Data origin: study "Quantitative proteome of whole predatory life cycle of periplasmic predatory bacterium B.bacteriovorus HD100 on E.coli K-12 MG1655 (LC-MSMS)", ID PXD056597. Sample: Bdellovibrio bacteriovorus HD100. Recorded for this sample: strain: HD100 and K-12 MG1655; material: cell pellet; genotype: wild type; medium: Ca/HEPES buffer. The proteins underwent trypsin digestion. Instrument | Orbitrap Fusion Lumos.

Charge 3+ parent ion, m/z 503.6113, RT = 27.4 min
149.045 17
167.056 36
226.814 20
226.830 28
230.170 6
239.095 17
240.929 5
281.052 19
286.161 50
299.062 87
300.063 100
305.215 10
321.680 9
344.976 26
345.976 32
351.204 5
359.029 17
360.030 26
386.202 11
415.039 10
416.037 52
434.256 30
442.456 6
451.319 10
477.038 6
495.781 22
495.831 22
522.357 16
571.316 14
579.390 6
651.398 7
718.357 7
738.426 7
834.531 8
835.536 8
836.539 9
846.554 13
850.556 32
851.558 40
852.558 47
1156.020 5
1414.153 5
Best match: [+304.2071]-EHAESEAK[+304.2071]
How sure: 0.99
Other possibilities: none
Mods: a TMTpro tag on the N-terminus and a TMTpro tag on K8; Calculated mass: 1507.8128 Da; Precursor mass error: -0.5 ppm; Share of listed intensity explained: 18%; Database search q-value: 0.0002; Source protein: Ribonuclease Y 2 (rny2, Q6ML54); Species: Bdellovibrio bacteriovorus; Observed mass: 1507.812 Da
Fragment annotation:
- y1, 451.319
- y2, 522.357
- y3, 651.398
- y4, 738.426
- b1, 434.256
- b2, 571.316
- b2^2+, 286.161
- b3^2+, 321.680
- b4^2+, 386.202
- cleaved tag, 305.215